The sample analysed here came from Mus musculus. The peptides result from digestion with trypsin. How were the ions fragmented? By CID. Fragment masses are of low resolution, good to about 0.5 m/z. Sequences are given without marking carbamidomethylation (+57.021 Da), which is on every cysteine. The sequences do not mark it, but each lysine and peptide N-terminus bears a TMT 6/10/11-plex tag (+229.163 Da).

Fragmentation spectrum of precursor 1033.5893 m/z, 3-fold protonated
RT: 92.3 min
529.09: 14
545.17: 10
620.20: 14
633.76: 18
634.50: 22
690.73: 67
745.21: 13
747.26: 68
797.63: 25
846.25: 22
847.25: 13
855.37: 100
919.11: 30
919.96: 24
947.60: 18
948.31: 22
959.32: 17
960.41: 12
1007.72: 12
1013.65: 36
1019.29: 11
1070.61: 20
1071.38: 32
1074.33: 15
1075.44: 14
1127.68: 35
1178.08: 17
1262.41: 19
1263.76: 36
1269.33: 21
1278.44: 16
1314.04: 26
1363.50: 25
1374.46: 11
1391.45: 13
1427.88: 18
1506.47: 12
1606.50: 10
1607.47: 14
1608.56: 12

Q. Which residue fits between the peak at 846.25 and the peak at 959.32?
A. Difference 113.07, in line with leucine or isoleucine (L/I) (residue mass 113.08).

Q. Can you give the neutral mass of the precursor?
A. It is 3097.746 Da, since (m/z − 1.00728) × 3 gives that value.

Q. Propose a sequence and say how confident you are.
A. TAVKPTPIILTDQGMDLTSLAVEAR - 99%

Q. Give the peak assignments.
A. 545.17 -> y5, 633.76 -> b8(2+), 690.73 -> b9(2+), 745.21 -> y7, 747.26 -> b10(2+), 797.63 -> b11(2+), 846.25 -> y8, 847.25 -> y8 isotope, 855.37 -> b12(2+), 919.11 -> b13(2+), 947.60 -> b14(2+), 959.32 -> y9, 960.41 -> y9 isotope, 1070.61 -> b16(2+), 1074.33 -> y10, 1178.08 -> b18(2+), 1262.41 -> y12, 1606.50 -> y15

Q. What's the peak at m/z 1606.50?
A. mz=1606.50; ion=y15; description=the last 15 residues (TDQGMDLTSLAVEAR), charge 1+

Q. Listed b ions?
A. b8, b9, b10, b11, b12, b13, b14, b16 and b18.

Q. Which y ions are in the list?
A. y5, y7, y8, y9, y10, y12 and y15.